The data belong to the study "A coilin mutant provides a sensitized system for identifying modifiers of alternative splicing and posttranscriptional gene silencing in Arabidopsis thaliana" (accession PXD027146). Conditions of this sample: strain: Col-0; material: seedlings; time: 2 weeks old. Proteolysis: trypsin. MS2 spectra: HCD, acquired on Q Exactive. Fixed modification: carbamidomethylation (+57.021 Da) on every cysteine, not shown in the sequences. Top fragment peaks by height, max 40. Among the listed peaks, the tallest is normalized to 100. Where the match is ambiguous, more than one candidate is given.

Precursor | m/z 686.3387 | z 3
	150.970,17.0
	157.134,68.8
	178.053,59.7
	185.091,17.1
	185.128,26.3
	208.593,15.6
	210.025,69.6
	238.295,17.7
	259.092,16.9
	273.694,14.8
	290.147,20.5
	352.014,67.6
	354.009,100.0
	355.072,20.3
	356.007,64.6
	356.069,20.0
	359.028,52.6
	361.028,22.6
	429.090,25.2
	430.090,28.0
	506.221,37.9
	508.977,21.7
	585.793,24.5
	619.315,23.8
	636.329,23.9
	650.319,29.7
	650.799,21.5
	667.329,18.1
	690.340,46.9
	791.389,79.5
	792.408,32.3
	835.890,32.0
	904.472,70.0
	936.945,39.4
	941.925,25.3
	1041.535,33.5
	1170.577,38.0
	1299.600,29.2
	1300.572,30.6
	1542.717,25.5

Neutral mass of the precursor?
It comes to 2055.994 Da, via (m/z − 1.00728) × 3.

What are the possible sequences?
ALTTEEIEEHLTAISERD [near certain, 99%]

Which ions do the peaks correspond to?
157.134 = a2+, 185.128 = b2+, 259.092 = int(EE), 290.147 = y2+, 506.221 = y4+, 585.793 = y10++, 619.315 = y5+, 650.319 = y11++, 690.340 = y6+, 791.389 = y7+, 835.890 = y14++, 904.472 = y8+, 936.945 = y16++, 1041.535 = y9+, 1170.577 = y10+, 1299.600 = y11+

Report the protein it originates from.
Proteasome subunit alpha type-6-A (PAA1, O81146), residues 229 to 246; the same sequence is also encoded elsewhere (other genes: 1).

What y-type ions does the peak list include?
y2, y4, y5, y6, y7, y8, y9, y10, y11, y14 and y16.